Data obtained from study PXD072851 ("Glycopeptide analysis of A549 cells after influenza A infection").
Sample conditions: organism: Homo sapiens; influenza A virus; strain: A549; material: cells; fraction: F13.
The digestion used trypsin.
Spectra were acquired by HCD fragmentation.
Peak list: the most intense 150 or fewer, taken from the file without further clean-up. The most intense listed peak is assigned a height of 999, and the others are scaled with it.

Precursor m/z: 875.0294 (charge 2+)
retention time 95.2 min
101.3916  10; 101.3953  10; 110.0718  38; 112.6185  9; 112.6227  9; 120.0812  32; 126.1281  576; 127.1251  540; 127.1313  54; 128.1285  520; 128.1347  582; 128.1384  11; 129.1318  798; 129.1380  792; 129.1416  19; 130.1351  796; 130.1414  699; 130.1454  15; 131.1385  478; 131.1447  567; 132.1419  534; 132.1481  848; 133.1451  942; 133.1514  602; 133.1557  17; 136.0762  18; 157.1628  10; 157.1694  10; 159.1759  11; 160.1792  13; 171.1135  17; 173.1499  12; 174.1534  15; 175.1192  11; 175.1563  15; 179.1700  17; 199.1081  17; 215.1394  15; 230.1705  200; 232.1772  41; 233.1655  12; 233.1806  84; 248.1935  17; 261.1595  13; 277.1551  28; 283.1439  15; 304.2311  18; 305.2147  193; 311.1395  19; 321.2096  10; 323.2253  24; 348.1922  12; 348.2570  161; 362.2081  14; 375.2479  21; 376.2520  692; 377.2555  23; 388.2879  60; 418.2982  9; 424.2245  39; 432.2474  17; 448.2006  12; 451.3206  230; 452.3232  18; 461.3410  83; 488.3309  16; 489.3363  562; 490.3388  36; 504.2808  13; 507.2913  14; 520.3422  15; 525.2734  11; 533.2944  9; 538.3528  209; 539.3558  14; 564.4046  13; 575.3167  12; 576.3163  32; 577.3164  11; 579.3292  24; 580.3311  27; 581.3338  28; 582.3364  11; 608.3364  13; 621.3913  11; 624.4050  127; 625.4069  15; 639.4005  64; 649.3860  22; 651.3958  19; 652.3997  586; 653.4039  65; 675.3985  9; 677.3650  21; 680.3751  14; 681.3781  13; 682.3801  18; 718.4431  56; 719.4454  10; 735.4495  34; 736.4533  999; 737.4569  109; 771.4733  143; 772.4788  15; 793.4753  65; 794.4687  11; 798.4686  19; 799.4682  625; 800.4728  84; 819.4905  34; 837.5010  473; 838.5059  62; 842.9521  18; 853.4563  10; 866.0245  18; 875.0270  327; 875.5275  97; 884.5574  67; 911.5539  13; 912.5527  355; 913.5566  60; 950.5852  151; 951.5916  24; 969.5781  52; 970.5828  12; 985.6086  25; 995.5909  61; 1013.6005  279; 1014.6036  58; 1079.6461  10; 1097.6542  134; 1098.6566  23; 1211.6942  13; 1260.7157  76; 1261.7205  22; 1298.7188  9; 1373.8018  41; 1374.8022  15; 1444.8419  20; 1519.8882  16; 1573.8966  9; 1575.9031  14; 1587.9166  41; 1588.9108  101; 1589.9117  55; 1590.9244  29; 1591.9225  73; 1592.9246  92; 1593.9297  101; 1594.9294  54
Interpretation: [TMTpro]-ALYFITPTSK[TMTpro] (very strong)
PTMs: a TMTpro tag on the N-terminus and a TMTpro tag on K10
Calculated monoisotopic mass: 1748.0370 Da
Cleavages seen: 9 of 9
Observed mass: 1748.044 Da
Fragment assignments: 120.0812 -> immonium F, 126.1281 -> reporter ion, 127.1251 -> reporter ion, 127.1313 -> reporter ion, 128.1285 -> reporter ion, 128.1347 -> reporter ion, 128.1384 -> reporter ion, 129.1318 -> reporter ion, 129.1380 -> reporter ion, 129.1416 -> reporter ion, 130.1351 -> reporter ion, 130.1414 -> reporter ion, 130.1454 -> reporter ion, 131.1385 -> reporter ion, 131.1447 -> reporter ion, 132.1419 -> reporter ion, 132.1481 -> reporter ion, 133.1451 -> reporter ion, 133.1514 -> reporter ion, 133.1557 -> reporter ion, 136.0762 -> immonium Y, 171.1135 -> internal TP-CO, 199.1081 -> internal TP, 215.1394 -> internal IT, 233.1655 -> internal FI-CO, 261.1595 -> internal FI, 277.1551 -> internal LY, 283.1439 -> internal YF-CO, 305.2147 -> tag ion, 311.1395 -> internal YF, 348.2570 -> a1, 362.2081 -> internal FIT, 376.2520 -> b1, 377.2555 -> b1 iso1, 424.2245 -> internal LYF, 451.3206 -> y1, 452.3232 -> y1 iso1, 461.3410 -> a2, 489.3363 -> b2, 490.3388 -> b2 iso1, 520.3422 -> y2-H2O, 525.2734 -> internal YFIT, 538.3528 -> y2, 539.3558 -> y2 iso1, 621.3913 -> y3-H2O, 624.4050 -> a3, 625.4069 -> a3 iso1, 639.4005 -> y3, 652.3997 -> b3, 653.4039 -> b3 iso1, 718.4431 -> y4-H2O, 719.4454 -> y4-H2O iso1, 736.4533 -> y4, 737.4569 -> y4 iso1, 771.4733 -> a4, 772.4788 -> a4 iso1, 799.4682 -> b4, 800.4728 -> b4 iso1, 819.4905 -> y5-H2O, 837.5010 -> y5, 838.5059 -> y5 iso1, 866.0245 -> p-H2O(2+), 875.0270 -> p(2+), 875.5275 -> p(2+) iso1, 884.5574 -> a5, 912.5527 -> b5, 913.5566 -> b5 iso1, 950.5852 -> y6, 951.5916 -> y6 iso1, 985.6086 -> a6, 995.5909 -> b6-H2O, 1013.6005 -> b6, 1014.6036 -> b6 iso1, 1079.6461 -> y7-H2O, 1097.6542 -> y7, 1098.6566 -> y7 iso1, 1211.6942 -> b8, 1260.7157 -> y8, 1261.7205 -> y8 iso1, 1373.8018 -> y9, 1374.8022 -> y9 iso1